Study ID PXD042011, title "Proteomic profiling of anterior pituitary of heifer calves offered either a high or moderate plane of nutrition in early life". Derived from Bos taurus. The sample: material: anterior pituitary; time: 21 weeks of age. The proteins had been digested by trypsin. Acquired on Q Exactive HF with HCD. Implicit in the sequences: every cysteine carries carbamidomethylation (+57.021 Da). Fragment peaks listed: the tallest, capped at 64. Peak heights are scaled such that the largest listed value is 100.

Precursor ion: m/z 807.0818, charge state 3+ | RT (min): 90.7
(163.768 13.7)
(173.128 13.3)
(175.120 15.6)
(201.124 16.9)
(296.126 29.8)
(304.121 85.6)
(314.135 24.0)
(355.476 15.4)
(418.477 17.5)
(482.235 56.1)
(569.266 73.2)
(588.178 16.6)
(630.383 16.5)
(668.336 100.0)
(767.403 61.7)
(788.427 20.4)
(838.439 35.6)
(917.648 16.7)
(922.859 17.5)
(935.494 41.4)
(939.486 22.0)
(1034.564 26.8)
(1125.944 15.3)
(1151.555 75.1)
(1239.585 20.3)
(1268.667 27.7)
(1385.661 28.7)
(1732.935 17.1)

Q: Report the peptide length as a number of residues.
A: Its length is 22 residues.

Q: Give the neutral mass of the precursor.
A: Multiplying (m/z − 1.00728) by 3 gives a neutral mass of 2418.224 Da.

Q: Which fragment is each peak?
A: 175.120 = y1; 296.126 = internal-PDT-H2O; 314.135 = internal-PDT; 482.235 = y4; 569.266 = y5; 668.336 = y6; 767.403 = y7; 788.427 = b7; 838.439 = y8; 935.494 = b8; 939.486 = y9; 1034.564 = b9; 1151.555 = y11; 1268.667 = b11; 1385.661 = y13

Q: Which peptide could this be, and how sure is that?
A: KPSTFNLFVFSPDTAVVSGSYR (0.99)

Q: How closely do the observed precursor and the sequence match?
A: theoretical_mz=807.0813; error=+0.7 ppm.

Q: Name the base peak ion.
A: The ion y6 accounts for m/z 668.336: the last 6 residues (VSGSYR), charge 1+.